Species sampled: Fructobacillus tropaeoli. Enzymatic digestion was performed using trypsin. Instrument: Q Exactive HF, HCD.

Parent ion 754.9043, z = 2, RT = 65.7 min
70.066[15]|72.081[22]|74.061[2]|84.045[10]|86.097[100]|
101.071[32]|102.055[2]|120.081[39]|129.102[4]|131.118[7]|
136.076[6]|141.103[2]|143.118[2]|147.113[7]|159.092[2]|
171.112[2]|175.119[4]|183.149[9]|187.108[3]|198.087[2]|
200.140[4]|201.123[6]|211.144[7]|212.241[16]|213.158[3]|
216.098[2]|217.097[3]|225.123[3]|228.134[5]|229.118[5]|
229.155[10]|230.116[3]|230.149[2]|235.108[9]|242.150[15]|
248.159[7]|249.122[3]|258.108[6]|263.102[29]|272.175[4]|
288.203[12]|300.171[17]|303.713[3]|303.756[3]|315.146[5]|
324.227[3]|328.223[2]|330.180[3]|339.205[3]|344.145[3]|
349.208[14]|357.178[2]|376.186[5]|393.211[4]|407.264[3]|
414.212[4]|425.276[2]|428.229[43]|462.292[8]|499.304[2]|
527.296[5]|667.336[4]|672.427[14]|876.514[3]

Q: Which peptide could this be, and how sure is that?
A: FDLQEGFPLLTTK
Certainty: 0.99

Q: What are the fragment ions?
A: y1 +K (147.113), y2 +T (248.159), y3 +T (349.208), y4 +L (462.292), y6 +PL (672.427), y8 +GF (876.514), b2 +FD (263.102), b3 +L (376.186), y1-H2O (129.102), y2-H2O (230.149), a2 (235.108), int. PL-CO (183.149), int. DL-CO (201.123), int. PL (211.144), int. DL (229.118), int. LQ (242.150), int. QE (258.108), int. PLL (324.227), int. LLT (328.223), int. DLQ (357.178), int. PLLT (425.276), immonium P (70.066), immonium T (74.061), immonium E-H2O (84.045), immonium L/I (86.097), immonium Q (101.071), immonium E (102.055), immonium F (120.081)

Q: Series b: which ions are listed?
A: b2 and b3.

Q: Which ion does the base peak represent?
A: Ion: immonium L/I. m/z: 86.097. Corresponds to the immonium ion of leucine or isoleucine.

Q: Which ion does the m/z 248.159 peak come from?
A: m/z 248.159 corresponds to y2, i.e. the last 2 residues (TK), charge 1+.